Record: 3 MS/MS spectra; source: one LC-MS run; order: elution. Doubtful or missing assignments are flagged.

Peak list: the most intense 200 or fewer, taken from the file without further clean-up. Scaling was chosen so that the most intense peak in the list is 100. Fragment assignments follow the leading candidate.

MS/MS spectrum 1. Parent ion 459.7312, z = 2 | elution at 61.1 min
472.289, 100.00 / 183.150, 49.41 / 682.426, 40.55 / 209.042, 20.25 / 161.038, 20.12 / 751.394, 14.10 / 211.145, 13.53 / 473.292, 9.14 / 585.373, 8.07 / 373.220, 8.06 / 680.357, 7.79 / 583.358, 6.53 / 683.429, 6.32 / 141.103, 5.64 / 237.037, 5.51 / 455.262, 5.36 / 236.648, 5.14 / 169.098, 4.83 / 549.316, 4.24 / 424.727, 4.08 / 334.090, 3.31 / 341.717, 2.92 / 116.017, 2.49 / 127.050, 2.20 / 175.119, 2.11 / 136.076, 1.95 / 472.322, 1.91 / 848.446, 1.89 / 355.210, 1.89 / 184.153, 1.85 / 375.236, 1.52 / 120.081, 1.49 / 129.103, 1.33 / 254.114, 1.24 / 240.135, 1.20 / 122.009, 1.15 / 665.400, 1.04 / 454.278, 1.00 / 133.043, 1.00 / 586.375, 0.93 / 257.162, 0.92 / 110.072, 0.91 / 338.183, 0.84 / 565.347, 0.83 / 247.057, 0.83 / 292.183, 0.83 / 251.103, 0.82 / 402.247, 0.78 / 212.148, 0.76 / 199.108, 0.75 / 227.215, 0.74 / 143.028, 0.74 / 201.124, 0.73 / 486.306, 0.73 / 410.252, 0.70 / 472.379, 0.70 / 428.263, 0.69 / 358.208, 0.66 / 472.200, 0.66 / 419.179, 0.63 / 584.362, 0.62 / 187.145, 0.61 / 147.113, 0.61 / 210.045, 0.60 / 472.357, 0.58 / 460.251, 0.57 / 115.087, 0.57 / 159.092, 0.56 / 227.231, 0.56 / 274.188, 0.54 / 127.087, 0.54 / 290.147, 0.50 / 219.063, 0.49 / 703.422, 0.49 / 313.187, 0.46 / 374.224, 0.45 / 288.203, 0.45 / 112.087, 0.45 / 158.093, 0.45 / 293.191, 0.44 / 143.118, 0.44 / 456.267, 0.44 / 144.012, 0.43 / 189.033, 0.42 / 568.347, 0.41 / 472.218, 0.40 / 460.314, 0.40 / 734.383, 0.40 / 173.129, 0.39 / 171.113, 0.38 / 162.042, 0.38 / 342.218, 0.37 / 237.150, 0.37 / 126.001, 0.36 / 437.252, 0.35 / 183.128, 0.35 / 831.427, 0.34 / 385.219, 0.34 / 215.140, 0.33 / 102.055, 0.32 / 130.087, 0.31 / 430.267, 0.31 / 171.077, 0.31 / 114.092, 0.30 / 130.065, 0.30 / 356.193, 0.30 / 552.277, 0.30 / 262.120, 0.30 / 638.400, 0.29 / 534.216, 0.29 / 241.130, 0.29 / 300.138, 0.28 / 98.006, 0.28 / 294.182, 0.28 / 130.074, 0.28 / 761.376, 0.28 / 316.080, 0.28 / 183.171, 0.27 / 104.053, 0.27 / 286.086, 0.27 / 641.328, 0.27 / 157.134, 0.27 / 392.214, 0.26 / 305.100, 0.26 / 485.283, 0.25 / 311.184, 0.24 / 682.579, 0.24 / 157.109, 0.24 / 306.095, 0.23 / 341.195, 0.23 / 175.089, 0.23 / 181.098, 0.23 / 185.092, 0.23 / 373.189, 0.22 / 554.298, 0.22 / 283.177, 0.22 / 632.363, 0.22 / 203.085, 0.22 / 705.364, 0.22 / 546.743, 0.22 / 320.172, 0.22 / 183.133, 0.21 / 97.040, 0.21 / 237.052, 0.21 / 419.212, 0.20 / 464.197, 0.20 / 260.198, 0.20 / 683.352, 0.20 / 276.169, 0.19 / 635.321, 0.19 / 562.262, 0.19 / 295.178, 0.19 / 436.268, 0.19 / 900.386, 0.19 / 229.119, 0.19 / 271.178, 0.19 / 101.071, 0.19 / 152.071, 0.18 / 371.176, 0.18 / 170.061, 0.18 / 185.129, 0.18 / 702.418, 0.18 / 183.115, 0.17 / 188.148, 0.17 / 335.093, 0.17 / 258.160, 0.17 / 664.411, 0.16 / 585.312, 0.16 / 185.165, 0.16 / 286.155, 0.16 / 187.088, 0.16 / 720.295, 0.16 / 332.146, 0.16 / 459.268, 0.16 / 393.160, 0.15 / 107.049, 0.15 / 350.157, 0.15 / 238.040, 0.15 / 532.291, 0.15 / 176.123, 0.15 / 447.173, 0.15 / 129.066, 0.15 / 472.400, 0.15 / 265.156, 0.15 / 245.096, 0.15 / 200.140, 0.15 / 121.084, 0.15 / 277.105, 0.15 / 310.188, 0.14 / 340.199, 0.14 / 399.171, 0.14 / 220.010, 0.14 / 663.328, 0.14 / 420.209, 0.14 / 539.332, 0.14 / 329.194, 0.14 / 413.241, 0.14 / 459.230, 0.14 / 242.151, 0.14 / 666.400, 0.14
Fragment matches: 274.19 is y2 +RV | 375.24 is y3 +T | 472.29 is y4 +P | 236.65 is y4++ | 585.37 is y5 +I | 293.19 is y5++ | 682.43 is y6 +P | 341.72 is y6++ | 831.43 is y7 +C[+45.9877] | 237.04 is b2 +SC[+45.9877] | 334.09 is b3 +P | 447.17 is b4 +I | 257.16 is y2-NH3 | 358.21 is y3-NH3 | 454.28 is y4-H2O | 455.26 is y4-NH3 | 568.35 is y5-NH3 | 664.41 is y6-H2O | 665.40 is y6-NH3 | 316.08 is b3-H2O | 209.04 is a2 | 306.10 is a3 | 419.18 is a4 | 171.11 is int. PT-CO | 181.10 is int. PT-H2O | 183.15 is int. PI-CO | 199.11 is int. PT | 211.15 is int. PI | 219.06 is int. C[+45.9877]P-CO | 247.06 is int. C[+45.9877]P | 355.21 is int. PTR | 565.35 is int. PIPTR | 112.09 is Imm-R-NH3 | 184.15 is int. PI-CO 13C | 210.05 is a2 13C | 212.15 is int. PI 13C | 237.15 is y4++ 13C | 238.04 is b2 13C | 335.09 is b3 13C | 342.22 is y6++ 13C | 456.27 is y4-NH3 13C | 586.38 is y5 13C | 666.40 is y6-NH3 13C | 683.43 is y6 13C
Rank 1: SC[+45.9877]PIPTRV
Est. probability: 0.80
Other candidates: none in contention
Observed mass: 917.448 Da

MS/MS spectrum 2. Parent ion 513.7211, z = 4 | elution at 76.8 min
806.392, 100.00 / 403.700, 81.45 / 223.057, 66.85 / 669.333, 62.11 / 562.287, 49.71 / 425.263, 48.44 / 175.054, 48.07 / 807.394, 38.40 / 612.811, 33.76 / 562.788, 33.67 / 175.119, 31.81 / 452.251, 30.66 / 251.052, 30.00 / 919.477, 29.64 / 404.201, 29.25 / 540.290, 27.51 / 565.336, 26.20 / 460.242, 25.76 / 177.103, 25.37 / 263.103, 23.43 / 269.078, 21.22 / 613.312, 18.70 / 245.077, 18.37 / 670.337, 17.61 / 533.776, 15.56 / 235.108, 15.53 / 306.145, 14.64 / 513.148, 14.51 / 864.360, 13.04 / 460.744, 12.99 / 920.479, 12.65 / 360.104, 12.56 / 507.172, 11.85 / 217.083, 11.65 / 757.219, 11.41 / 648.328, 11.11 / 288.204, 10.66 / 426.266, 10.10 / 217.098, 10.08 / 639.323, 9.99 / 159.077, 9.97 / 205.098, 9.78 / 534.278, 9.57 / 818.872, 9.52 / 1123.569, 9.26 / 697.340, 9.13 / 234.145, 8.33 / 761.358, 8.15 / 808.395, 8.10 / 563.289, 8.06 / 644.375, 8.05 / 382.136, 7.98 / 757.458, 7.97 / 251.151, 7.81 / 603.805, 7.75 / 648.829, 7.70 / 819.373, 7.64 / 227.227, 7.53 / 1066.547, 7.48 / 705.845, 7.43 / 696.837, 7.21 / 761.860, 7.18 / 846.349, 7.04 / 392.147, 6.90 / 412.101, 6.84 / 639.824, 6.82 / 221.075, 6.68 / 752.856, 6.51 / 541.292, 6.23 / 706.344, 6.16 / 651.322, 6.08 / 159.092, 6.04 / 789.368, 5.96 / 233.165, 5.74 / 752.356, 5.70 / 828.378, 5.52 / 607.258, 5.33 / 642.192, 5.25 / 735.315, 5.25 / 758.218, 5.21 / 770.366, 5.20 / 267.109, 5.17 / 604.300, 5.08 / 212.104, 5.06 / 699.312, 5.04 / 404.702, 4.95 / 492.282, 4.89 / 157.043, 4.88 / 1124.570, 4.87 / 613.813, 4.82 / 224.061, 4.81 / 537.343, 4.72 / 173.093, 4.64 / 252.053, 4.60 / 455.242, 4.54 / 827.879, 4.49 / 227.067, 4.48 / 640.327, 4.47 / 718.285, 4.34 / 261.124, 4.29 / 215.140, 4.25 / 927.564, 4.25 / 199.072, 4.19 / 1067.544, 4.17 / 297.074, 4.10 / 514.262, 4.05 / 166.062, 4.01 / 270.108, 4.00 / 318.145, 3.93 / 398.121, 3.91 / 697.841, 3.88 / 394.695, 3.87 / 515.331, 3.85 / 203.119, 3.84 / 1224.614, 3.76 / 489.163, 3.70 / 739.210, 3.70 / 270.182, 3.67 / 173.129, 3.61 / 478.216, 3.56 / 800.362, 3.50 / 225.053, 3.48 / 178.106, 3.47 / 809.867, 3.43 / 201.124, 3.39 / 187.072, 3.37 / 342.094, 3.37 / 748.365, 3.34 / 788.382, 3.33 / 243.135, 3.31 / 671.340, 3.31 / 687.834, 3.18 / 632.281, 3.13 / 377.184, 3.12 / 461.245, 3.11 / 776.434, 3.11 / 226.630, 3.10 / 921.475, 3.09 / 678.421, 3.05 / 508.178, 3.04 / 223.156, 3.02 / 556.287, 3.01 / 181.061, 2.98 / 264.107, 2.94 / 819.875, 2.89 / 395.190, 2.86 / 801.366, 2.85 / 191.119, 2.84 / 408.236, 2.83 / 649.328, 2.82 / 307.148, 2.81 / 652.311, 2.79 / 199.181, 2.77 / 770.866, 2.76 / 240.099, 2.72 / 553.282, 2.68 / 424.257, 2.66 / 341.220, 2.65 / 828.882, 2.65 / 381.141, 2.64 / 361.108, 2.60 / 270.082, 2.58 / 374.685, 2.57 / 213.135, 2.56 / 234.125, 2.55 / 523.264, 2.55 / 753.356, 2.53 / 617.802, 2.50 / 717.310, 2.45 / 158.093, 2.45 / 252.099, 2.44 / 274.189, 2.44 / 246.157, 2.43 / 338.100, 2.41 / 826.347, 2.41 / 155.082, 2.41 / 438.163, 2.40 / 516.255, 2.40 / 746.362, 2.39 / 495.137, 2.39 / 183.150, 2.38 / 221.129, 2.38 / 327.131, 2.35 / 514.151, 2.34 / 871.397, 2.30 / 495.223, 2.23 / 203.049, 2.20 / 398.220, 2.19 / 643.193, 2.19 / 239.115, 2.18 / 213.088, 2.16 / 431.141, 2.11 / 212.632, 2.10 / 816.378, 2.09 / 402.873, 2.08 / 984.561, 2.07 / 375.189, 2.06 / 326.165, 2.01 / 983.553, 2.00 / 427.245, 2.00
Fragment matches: 175.12 is y1 +R | 288.20 is y2 +L | 425.26 is y3 +H | 213.14 is y3++ | 540.29 is y4 +D | 669.33 is y5 +E | 806.39 is y6 +H | 403.70 is y6++ | 919.48 is y7 +I | 460.24 is y7++ | 1066.55 is y8 +F | 533.78 is y8++ | 1123.57 is y9 +G | 562.29 is y9++ | 1224.61 is y10 +T | 612.81 is y10++ | 648.33 is y11++ +A | 705.85 is y12++ +D | 770.37 is y13++ +E | 827.88 is y14++ +D | 251.05 is b2 +TC[+45.9877] | 398.12 is b3 +F | 642.19 is b5 +DE | 757.22 is b6 +D | 158.09 is y1-NH3 | 408.24 is y3-NH3 | 523.26 is y4-NH3 | 651.32 is y5-H2O | 652.31 is y5-NH3 | 326.17 is y5-H2O++ | 788.38 is y6-H2O | 789.37 is y6-NH3 | 394.70 is y6-H2O++ | 395.19 is y6-NH3++ | 553.28 is y9-H2O++ | 603.81 is y10-H2O++ | 639.32 is y11-H2O++ | 696.84 is y12-H2O++ | 761.36 is y13-H2O++ | 818.87 is y14-H2O++ | 495.14 is b4-H2O | 739.21 is b6-H2O | 223.06 is a2 | 155.08 is int. AT-H2O | 159.08 is int. TG | 173.09 is int. AT | 177.10 is int. GF-CO | 187.07 is int. DA | 205.10 is int. GF | 217.08 is int. DE-CO | 223.16 is int. IH-CO | 227.07 is int. DE-H2O | 235.11 is int. FD-CO | 239.12 is int. HE-CO | 245.08 is int. DE | 251.15 is int. IH | 263.10 is int. FD | 267.11 is int. HE | 269.08 is int. C[+45.9877]F-CO | 297.07 is int. C[+45.9877]F | 306.15 is int. TGF | 342.09 is int. DED-H2O | 360.10 is int. DED | 377.18 is int. ATGF | 382.14 is int. HED | 392.15 is int. FDE | 398.22 is int. FIH | 412.10 is int. C[+45.9877]FD | 431.14 is int. DEDA | 455.24 is int. GFIH | 495.22 is int. IHED | 507.17 is int. FDED | 178.11 is int. GF-CO 13C | 224.06 is a2 13C | 252.05 is b2 13C | 264.11 is int. FD 13C | 270.08 is int. C[+45.9877]F-CO 13C | 307.15 is int. TGF 13C | 361.11 is int. DED 13C | 404.20 is y6++ 13C | 404.70 is y6++ 13C2 | 426.27 is y3 13C | 460.74 is y7++ 13C | 461.25 is y7++ 13C2 | 508.18 is int. FDED 13C | 534.28 is y8++ 13C | 541.29 is y4 13C | 562.79 is y9++ 13C | 563.29 is y9++ 13C2 | 613.31 is y10++ 13C | 613.81 is y10++ 13C2 | 639.82 is y11-H2O++ 13C | 640.33 is y11-H2O++ 13C2 | 643.19 is b5 13C | 648.83 is y11++ 13C | 649.33 is y11++ 13C2 | 670.34 is y5 13C | 671.34 is y5 13C2 | 697.34 is y12-H2O++ 13C | 697.84 is y12-H2O++ 13C2 | 706.34 is y12++ 13C | 758.22 is b6 13C | 761.86 is y13-H2O++ 13C | 770.87 is y13++ 13C | 807.39 is y6 13C | 808.40 is y6 13C2 | 819.37 is y14-H2O++ 13C | 819.88 is y14-H2O++ 13C2 | 828.38 is y14++ 13C | 828.88 is y14++ 13C2 | 920.48 is y7 13C | 921.48 is y7 13C2 | 1067.54 is y8 13C | 1124.57 is y9 13C
Rank 1: TC[+45.9877]FDEDATGFIHEDHLR
Est. probability: 0.90
Other candidates: none in contention
Observed mass: 2050.855 Da

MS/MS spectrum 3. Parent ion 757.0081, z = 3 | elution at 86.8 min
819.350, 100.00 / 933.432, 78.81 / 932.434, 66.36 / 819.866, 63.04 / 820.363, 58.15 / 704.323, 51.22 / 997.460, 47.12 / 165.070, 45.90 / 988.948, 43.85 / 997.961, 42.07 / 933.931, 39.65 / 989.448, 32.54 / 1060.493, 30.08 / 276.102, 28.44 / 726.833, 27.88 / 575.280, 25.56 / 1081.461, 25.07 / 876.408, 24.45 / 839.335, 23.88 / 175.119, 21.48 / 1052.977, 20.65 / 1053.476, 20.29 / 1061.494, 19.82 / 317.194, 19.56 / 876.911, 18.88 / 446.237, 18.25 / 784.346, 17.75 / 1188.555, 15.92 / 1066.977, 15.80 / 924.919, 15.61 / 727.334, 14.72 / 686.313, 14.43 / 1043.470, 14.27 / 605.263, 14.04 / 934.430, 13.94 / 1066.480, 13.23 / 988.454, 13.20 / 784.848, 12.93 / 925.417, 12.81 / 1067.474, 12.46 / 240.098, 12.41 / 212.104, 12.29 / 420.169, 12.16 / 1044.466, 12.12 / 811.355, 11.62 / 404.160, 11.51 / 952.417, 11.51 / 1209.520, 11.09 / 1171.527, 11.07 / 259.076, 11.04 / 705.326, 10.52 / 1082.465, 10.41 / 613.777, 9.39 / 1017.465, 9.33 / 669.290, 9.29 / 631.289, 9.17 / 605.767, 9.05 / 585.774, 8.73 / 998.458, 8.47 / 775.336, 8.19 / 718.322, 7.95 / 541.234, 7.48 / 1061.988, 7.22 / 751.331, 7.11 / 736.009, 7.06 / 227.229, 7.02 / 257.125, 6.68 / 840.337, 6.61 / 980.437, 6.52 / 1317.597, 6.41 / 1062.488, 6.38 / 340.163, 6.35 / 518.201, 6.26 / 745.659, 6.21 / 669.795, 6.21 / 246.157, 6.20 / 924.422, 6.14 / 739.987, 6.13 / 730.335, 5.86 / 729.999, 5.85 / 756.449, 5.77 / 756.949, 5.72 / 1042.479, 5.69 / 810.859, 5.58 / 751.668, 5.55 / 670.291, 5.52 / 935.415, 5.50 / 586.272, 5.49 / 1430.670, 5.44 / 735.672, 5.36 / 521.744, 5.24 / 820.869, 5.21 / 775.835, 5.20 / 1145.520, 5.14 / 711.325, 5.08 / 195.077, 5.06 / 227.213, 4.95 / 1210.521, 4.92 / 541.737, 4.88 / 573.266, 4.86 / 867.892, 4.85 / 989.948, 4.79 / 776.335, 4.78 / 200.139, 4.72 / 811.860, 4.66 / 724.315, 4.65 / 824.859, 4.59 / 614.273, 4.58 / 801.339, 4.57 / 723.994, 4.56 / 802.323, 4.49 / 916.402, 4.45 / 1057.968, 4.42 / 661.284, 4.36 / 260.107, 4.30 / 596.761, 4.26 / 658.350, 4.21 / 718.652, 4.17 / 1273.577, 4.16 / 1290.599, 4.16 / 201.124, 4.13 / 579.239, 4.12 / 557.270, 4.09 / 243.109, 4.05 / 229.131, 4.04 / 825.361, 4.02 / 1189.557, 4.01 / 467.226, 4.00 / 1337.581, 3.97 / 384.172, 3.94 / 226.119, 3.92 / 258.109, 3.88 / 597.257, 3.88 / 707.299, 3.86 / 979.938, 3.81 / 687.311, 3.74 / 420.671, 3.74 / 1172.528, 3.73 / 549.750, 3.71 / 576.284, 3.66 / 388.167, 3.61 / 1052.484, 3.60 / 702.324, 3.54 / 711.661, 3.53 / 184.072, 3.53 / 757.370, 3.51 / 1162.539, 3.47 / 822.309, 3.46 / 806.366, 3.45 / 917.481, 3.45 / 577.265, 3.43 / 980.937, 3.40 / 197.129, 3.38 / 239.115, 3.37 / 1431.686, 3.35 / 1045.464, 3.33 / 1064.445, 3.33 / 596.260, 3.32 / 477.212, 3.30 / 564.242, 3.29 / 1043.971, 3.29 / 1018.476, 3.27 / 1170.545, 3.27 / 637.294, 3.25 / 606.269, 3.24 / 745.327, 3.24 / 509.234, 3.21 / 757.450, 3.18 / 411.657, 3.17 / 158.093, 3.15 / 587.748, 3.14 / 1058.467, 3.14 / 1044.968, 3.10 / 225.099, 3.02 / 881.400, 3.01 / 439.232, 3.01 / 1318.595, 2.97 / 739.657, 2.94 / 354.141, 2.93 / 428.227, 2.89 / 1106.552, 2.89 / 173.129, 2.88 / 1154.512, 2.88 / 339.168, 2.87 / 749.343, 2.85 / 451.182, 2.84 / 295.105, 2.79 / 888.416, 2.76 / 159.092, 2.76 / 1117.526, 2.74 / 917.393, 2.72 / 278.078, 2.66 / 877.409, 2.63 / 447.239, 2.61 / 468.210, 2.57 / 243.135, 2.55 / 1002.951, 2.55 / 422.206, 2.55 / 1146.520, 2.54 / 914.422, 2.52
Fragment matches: 175.12 is y1 +R | 246.16 is y2 +A | 317.19 is y3 +A | 446.24 is y4 +E | 575.28 is y5 +E | 704.32 is y6 +E | 819.35 is y7 +D | 932.43 is y8 +L | 1060.49 is y9 +Q | 1188.56 is y10 +Q | 1317.60 is y11 +E | 1430.67 is y12 +L | 784.35 is y13++ +D(+21.98) | 819.87 is y14++ +A | 876.41 is y15++ +I | 933.43 is y16++ +N | 997.46 is y17++ +Q | 276.10 is b2 +M(+15.99)Q | 404.16 is b3 +Q | 518.20 is b4 +N | 631.29 is b5 +I | 702.32 is b6 +A | 839.34 is b7 +D(+21.98) | 952.42 is b8 +L | 1081.46 is b9 +E | 1209.52 is b10 +Q | 1337.58 is b11 +Q | 158.09 is y1-NH3 | 229.13 is y2-NH3 | 428.23 is y4-H2O | 557.27 is y5-H2O | 686.31 is y6-H2O | 801.34 is y7-H2O | 802.32 is y7-NH3 | 914.42 is y8-H2O | 1042.48 is y9-H2O | 1043.47 is y9-NH3 | 521.74 is y9-H2O++ | 1170.55 is y10-H2O | 1171.53 is y10-NH3 | 585.77 is y10-H2O++ | 775.34 is y13-H2O++ | 810.86 is y14-H2O++ | 811.36 is y14-NH3++ | 867.89 is y15-NH3++ | 924.42 is y16-H2O++ | 924.92 is y16-NH3++ | 988.45 is y17-H2O++ | 988.95 is y17-NH3++ | 1052.48 is y18-H2O++ | 1052.98 is y18-NH3++ | 212.10 is b2-CH4SO | 259.08 is b2-NH3 | 340.16 is b3-CH4SO | 822.31 is b7-NH3 | 888.42 is b8-CH4SO | 1017.47 is b9-CH4SO | 1064.45 is b9-NH3 | 1145.52 is b10-CH4SO | 1273.58 is b11-CH4SO | 735.67 is p-CH4SO+++ | 751.33 is p-NH3+++ | 240.10 is int. EQ-H2O | 243.11 is int. QN | 243.14 is int. LE | 257.13 is int. QQ | 258.11 is int. EQ | 451.18 is int. AD(+21.98)LE | 447.24 is y4 13C | 576.28 is y5 13C | 586.27 is y10-H2O++ 13C | 687.31 is y6-H2O 13C | 705.33 is y6 13C | 736.01 is p-CH4SO+++ 13C | 751.67 is p-NH3+++ 13C | 775.84 is y13-H2O++ 13C | 776.34 is y13-H2O++ 13C2 | 784.85 is y13++ 13C | 811.86 is y14-NH3++ 13C | 820.36 is y14++ 13C | 820.87 is y14++ 13C2 | 840.34 is b7 13C | 876.91 is y15++ 13C | 877.41 is y15++ 13C2 | 925.42 is y16-NH3++ 13C | 933.93 is y16++ 13C | 934.43 is y16++ 13C2 | 989.45 is y17-NH3++ 13C | 989.95 is y17-NH3++ 13C2 | 997.96 is y17++ 13C | 998.46 is y17++ 13C2 | 1018.48 is b9-CH4SO 13C | 1044.47 is y9-NH3 13C | 1045.46 is y9-NH3 13C2 | 1053.48 is y18-NH3++ 13C | 1061.49 is y9 13C | 1062.49 is y9 13C2 | 1082.47 is b9 13C | 1146.52 is b10-CH4SO 13C | 1172.53 is y10-NH3 13C | 1189.56 is y10 13C | 1210.52 is b10 13C | 1318.60 is y11 13C
Rank 1: M(+15.99)QQNIADLEQQLDEEEAAR with a sodium ion in place of a proton (+21.982 Da) (unlocalised)
Est. probability: 0.90
Other candidates: none in contention
Observed mass: 2268.002 Da

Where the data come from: The sample was sourced from Danio rerio. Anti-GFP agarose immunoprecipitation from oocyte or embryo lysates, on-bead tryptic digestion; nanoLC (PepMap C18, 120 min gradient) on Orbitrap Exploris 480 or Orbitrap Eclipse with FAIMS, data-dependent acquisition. Proteins were subjected to digestion with trypsin. Peptide fragmentation: HCD.